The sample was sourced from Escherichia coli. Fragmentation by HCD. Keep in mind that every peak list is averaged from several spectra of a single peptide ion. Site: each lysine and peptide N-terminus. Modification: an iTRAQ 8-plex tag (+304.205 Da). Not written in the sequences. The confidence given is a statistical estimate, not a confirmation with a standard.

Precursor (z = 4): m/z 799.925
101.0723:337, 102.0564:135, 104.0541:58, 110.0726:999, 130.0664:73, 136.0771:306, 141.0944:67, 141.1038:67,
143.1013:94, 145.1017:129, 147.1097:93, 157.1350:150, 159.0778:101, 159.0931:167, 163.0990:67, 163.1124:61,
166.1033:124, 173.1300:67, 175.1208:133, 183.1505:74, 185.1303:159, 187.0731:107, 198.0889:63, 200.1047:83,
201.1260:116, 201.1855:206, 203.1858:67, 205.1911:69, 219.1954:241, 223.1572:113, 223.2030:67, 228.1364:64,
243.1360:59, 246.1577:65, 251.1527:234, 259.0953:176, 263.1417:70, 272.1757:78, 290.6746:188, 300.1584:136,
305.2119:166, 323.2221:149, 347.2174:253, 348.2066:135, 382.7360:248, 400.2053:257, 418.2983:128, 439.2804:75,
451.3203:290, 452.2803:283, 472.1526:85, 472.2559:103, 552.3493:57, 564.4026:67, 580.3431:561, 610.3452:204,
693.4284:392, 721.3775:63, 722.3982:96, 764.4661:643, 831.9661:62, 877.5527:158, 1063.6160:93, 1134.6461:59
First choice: FQLALADAQSLALGHDNQFIEPLHLM, 90%
Modified residues: only the fixed ones
Formula: C138[13C]7H226N37[15N]O41S
Theoretical neutral mass: 3195.6694 Da
Bonds covered: 10 of 25
Order not fixed by the main ion series: A6-D7, Q9-E21, P22-L23, L25-M26
Fragment matches: 101.0723 = immonium Q; 102.0564 = immonium E; 104.0541 = immonium M; 110.0726 = immonium H; 263.1417 = y2; 300.1584 = LAD internal; 305.2119 = tag ion; 348.2066 = PLH internal; 400.2053 = y3; 452.2803 = b1; 552.3493 = a2; 580.3431 = b2; 610.3452 = y5; 693.4284 = b3; 721.3775 = y6-H2O; 764.4661 = b4; 877.5527 = b5; 1063.6160 = b7; 1134.6461 = b8